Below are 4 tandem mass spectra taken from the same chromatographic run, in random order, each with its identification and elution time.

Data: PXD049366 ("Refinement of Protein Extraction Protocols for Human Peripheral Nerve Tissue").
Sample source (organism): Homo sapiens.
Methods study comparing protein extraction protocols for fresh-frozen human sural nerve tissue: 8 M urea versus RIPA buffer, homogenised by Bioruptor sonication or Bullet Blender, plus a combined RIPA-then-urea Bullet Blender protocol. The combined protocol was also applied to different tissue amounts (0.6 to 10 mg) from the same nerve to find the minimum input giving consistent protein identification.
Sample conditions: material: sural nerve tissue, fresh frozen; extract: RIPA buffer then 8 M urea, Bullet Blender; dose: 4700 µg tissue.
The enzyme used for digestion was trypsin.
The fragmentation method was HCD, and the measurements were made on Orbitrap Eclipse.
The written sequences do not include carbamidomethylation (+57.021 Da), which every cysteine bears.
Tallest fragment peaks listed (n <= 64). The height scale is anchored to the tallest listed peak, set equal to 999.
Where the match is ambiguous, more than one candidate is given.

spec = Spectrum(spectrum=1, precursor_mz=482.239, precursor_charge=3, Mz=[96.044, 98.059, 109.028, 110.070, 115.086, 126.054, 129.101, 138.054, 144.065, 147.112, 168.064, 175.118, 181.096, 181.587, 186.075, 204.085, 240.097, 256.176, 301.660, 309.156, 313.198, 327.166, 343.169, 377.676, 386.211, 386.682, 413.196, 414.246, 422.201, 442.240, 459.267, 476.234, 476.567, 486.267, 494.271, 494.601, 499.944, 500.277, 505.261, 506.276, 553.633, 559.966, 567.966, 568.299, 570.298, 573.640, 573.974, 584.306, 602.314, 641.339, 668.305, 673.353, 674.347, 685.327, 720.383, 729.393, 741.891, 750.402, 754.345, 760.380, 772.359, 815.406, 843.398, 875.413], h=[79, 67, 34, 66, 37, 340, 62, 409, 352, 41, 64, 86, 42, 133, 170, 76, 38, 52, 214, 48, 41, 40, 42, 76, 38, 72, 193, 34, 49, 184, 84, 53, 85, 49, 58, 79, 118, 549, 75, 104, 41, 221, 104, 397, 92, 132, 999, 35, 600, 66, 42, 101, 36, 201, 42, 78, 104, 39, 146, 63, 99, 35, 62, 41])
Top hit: RVGEQDSAPTQEK (confident, 99%)
Peak assignments:
602.314 y5
301.660 y5++
685.327 b6
413.196 b8-H2O++
442.240 b4
754.345 b7-H2O
673.353 y6
772.359 b7
570.298 b5
476.567 prec-NH3+++
377.676 b7-H2O++
505.261 y4
386.682 b7++
760.380 y7
129.101 y1-H2O
843.398 b8
476.234 prec-H2O+++
256.176 b2
422.201 b8++
309.156 PTQ-H2O internal
343.169 b6++
668.305 b6-NH3
147.112 y1
313.198 b3
875.413 y8
327.166 PTQ internal
584.306 y5-H2O
414.246 a4
Eluted at 18.8 min

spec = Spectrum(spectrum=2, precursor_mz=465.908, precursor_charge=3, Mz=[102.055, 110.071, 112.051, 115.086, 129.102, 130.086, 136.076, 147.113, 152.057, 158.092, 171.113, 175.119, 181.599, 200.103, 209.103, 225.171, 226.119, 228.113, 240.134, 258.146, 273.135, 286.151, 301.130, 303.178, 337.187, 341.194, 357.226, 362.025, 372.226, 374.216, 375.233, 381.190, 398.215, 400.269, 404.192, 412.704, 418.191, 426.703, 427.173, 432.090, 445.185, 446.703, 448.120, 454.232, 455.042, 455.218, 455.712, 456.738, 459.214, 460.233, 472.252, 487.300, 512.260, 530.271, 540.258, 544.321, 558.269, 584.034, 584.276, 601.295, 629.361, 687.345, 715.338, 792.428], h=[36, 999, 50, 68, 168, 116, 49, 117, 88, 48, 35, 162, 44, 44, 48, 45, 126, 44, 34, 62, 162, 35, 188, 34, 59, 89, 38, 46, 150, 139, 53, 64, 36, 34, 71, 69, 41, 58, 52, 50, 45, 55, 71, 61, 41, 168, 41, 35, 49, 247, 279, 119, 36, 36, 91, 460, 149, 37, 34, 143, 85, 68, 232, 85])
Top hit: RLSN[Deamidated]ENHGIAQR (confident, 98%)
Peak assignments:
110.071 imm(H)
544.321 y5
472.252 b4
460.233 prec-NH3+++
715.338 b6
455.218 b8++
175.119 y1
601.295 b5
374.216 y3
487.300 y4
341.194 y6++
687.345 a6
426.703 b7++
446.703 b8-NH3++
158.092 y1-NH3
200.103 AQ internal
418.191 b7-NH3++
357.226 b3
102.055 imm(E)
398.215 y7++
286.151 y2-NH3
171.113 GI internal
303.178 y2
Eluted at 22.4 min

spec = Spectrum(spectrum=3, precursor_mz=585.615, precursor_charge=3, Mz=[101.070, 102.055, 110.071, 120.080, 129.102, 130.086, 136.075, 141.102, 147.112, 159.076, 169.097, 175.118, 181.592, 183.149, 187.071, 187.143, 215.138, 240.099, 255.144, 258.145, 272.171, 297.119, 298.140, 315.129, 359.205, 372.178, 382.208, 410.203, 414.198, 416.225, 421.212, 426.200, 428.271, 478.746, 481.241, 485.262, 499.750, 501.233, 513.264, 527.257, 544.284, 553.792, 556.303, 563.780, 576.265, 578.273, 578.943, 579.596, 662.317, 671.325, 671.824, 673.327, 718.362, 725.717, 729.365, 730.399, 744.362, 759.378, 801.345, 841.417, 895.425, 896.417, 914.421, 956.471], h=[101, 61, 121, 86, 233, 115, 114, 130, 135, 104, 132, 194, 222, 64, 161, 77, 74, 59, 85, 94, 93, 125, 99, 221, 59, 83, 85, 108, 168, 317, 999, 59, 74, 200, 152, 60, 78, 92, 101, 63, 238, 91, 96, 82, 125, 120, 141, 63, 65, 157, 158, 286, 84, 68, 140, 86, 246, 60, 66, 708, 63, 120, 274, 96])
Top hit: GEQVSQN[Deamidated]GLPAEQGSPR (probable, 95%)
Peak assignments:
421.212 y8++
841.417 y8
416.225 y4
673.327 y6
914.421 b9
744.362 y7
544.284 y5
315.129 b3
175.118 y1
414.198 b4
187.071 b2
671.824 y13++ iso1
671.325 y13++
169.097 PA internal
141.102 PA-CO internal
297.119 b3-H2O
896.417 b9-H2O
159.076 a2
101.070 imm(Q)
298.140 PAE internal
272.171 y2
501.233 b5
255.144 y2-NH3
563.780 y11++
801.345 b8
662.317 y13-H2O++
527.257 y5-NH3
102.055 imm(E)
359.205 y3
426.200 PAEQ internal
Eluted at 48.4 min

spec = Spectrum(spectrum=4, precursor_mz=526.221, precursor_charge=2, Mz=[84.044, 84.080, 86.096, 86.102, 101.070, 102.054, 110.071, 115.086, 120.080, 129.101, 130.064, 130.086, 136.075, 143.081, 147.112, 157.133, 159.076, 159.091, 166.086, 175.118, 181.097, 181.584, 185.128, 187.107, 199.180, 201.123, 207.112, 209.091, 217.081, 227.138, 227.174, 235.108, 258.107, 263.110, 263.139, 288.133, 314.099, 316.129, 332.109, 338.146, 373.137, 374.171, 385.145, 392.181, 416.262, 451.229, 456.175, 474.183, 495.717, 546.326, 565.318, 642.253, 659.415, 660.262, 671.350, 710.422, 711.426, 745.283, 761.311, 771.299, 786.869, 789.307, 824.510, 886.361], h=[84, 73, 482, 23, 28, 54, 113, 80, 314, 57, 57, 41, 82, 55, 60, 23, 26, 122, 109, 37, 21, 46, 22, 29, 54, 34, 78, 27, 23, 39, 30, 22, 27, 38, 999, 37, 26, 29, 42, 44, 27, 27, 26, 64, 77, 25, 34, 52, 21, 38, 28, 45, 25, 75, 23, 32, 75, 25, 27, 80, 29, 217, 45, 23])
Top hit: AADDTWEPF (confident, 99%)
Peak assignments:
263.139 y2
120.080 imm(F)
789.307 b7
159.091 imm(W)
166.086 y1
84.044 imm(E-H2O)
771.299 b7-H2O
115.086 a2
660.262 b6
392.181 y3
143.081 b2
102.054 imm(E)
474.183 b5
642.253 b6-H2O
332.109 DDT internal
288.133 TW internal
456.175 b5-H2O
316.129 WE internal
373.137 b4
761.311 a7
374.171 y3-H2O
258.107 b3
314.099 DDT-H2O internal
217.081 DT internal
886.361 b8
Eluted at 107.3 min